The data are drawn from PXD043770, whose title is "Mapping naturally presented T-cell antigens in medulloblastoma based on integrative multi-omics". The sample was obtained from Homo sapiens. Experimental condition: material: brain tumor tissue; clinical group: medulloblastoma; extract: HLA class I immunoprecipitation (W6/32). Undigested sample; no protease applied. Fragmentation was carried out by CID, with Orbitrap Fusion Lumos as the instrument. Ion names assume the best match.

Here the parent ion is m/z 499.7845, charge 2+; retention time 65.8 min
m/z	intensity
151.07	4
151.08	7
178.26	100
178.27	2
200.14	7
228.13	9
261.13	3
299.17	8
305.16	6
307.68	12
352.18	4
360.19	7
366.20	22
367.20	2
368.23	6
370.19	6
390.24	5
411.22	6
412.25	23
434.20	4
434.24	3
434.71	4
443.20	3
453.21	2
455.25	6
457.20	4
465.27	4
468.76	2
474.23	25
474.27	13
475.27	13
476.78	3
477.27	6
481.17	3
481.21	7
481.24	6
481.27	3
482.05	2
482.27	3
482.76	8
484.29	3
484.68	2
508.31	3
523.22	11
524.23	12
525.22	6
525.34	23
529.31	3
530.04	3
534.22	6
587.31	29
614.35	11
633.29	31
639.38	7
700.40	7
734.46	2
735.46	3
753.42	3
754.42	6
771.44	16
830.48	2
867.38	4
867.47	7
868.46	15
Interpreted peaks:
ion	m/z
y3	360.19
y4	474.23
y5	587.31
y6	700.40
y7	771.44
b2	228.13
b3	299.17
b4	412.25
b5	525.34
b6	639.38
b7	753.42
b8	867.47
y4-NH3	457.20
y7-NH3	754.42
b5-NH3	508.31
a2	200.14
Matches:
1. NIAILNNNL 99%
Mods: none
Elemental formula: C43H75N13O14
Theoretical neutral mass: 997.5556 Da
Precursor error: -1.2 ppm
Share of listed intensity explained: 32%
Source protein: HLA class II histocompatibility antigen, DP alpha 1 chain (HLA-DPA1, P20036)
Order taken from the database: N1-I2